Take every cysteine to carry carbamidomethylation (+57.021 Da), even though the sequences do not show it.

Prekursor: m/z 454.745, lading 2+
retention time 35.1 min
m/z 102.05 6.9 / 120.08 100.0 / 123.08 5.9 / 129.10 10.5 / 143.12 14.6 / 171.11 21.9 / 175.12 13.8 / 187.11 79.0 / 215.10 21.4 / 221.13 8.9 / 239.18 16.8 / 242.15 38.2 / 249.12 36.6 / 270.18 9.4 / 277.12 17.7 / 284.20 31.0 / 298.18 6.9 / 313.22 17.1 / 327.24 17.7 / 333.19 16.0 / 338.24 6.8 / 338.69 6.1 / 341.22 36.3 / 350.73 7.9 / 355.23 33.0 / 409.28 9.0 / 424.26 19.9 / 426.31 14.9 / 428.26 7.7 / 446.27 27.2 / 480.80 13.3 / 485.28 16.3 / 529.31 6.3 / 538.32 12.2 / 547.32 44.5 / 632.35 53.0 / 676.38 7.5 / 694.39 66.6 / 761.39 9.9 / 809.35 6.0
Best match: DVFTITGR (prob. 99%)
PTMs: none
Formula: C40H65N11O13
Calculated mass: 907.4763 Da
Share of listed intensity explained: 49%
Measured neutral mass: 907.475 Da
Order taken from the database: D1-V2, T6-G7
Identified fragments:
m/z 102.05 6.9 <none> / 120.08 100.0 <immonium F> / 123.08 5.9 <none> / 129.10 10.5 <none> / 143.12 14.6 <none> / 171.11 21.9 <none> / 175.12 13.8 <y1> / 187.11 79.0 <a2> / 215.10 21.4 <b2> / 221.13 8.9 <int(FT-CO)> / 239.18 16.8 <none> / 242.15 38.2 <none> / 249.12 36.6 <int(FT)> / 270.18 9.4 <none> / 277.12 17.7 <none> / 284.20 31.0 <none> / 298.18 6.9 <none> / 313.22 17.1 <none> / 327.24 17.7 <none> / 333.19 16.0 <y3> / 338.24 6.8 <none> / 338.69 6.1 <y6-H2O^2+> / 341.22 36.3 <none> / 350.73 7.9 <none> / 355.23 33.0 <none> / 409.28 9.0 <none> / 424.26 19.9 <none> / 426.31 14.9 <none> / 428.26 7.7 <y4-H2O> / 446.27 27.2 <y4> / 480.80 13.3 <none> / 485.28 16.3 <none> / 529.31 6.3 <y5-H2O> / 538.32 12.2 <none> / 547.32 44.5 <y5> / 632.35 53.0 <none> / 676.38 7.5 <y6-H2O> / 694.39 66.6 <y6> / 761.39 9.9 <none> / 809.35 6.0 <none>

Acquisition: Proteins were proteolysed with trypsin. Which instrument and fragmentation? Orbitrap Exploris 480 and HCD.